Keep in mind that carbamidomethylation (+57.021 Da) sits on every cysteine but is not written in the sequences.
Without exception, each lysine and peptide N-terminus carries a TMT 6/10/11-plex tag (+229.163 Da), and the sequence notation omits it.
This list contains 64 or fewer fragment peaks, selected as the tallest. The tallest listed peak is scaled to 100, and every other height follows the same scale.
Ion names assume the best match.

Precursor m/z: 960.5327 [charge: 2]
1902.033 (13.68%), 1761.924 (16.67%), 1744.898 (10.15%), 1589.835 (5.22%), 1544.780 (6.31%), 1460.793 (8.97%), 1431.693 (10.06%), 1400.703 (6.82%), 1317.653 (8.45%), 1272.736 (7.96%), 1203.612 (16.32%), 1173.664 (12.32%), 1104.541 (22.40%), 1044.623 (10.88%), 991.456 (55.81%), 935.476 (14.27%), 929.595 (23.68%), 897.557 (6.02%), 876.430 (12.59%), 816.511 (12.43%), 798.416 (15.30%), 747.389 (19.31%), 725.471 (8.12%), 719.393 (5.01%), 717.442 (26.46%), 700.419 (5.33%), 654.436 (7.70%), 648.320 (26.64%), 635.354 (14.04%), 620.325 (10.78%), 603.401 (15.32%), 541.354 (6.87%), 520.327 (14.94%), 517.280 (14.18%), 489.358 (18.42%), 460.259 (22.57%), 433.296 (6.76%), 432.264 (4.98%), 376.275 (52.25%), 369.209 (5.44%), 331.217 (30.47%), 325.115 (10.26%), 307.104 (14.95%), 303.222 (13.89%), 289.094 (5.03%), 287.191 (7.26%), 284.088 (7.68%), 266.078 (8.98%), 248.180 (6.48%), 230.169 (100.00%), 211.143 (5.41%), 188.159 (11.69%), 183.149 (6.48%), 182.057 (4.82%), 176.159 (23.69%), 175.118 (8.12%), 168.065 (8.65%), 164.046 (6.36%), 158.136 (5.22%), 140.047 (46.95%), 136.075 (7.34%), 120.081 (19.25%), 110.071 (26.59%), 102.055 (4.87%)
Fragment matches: 102.055 Imm-E; 230.169 cleaved tag; 303.222 a1; 331.217 b1; 376.275 y1; 432.264 a2; 460.259 b2; 489.358 y2; 517.280 b3; 603.401 y3; 620.325 a4; 648.320 b4; 700.419 y4-NH3; 717.442 y4; 719.393 a5; 747.389 b5; 816.511 y5; 876.430 b6; 929.595 y6; 991.456 b7; 1044.623 y7; 1104.541 b8; 1173.664 y8; 1203.612 b9; 1272.736 y9; 1317.653 b10; 1431.693 b11; 1460.793 y11; 1544.780 b12; 1589.835 y12
Peptide call: TEGMVEDLVNNLK
Match confidence: high, 99%
Other contenders: nothing close
Mods: only the fixed ones | Molecular formula: C77[13C]8H144N18[15N]2O27S | Calculated mass: 1919.0440 Da | Bonds covered: 12 of 12 | From protein: Armadillo repeat-containing protein 4 (NEMVEDRAFT_v1g96973, A7RXR2) | Order not fixed by the main ion series: none

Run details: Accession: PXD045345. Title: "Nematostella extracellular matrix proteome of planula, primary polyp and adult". The sample under study is from Nematostella vectensis. Cleavage enzyme: trypsin. The measurements were made on Q Exactive.